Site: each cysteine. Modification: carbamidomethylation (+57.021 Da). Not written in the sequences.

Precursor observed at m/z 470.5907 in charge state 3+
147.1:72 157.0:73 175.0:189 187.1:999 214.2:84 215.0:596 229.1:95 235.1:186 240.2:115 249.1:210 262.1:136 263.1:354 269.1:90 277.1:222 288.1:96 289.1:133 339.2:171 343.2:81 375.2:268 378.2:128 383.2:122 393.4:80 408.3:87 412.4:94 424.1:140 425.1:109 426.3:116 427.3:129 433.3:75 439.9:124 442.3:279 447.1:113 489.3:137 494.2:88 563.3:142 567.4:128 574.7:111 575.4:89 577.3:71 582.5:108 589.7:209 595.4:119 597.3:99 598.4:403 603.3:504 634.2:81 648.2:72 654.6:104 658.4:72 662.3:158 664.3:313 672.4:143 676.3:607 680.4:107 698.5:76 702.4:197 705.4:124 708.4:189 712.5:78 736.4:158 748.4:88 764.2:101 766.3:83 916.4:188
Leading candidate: TLENHIVNNLSR
Confidence in the match: 99%
Calculated mass: 1408.7423 Da
Intensity explained: 36%
Bond coverage: 8 of 11
Peak identities: y1-18 = 157.0 | y1 = 175.0 | a2 = 187.1 | b2 = 215.0 | y2 = 262.1 | y3 = 375.2 | y7^2 = 408.3 | y4 = 489.3 | b10^2 = 574.7 | b5-18 = 577.3 | y10^2 = 598.4 | y5 = 603.3 | y6 = 702.4 | b6 = 708.4

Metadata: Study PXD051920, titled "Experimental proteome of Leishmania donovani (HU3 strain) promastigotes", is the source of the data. The sample was prepared from Leishmania donovani. Proteolytic enzyme: trypsin. The instrument was LTQ Orbitrap Velos. Fragments were measured at unit resolution, so match them within 0.5 m/z.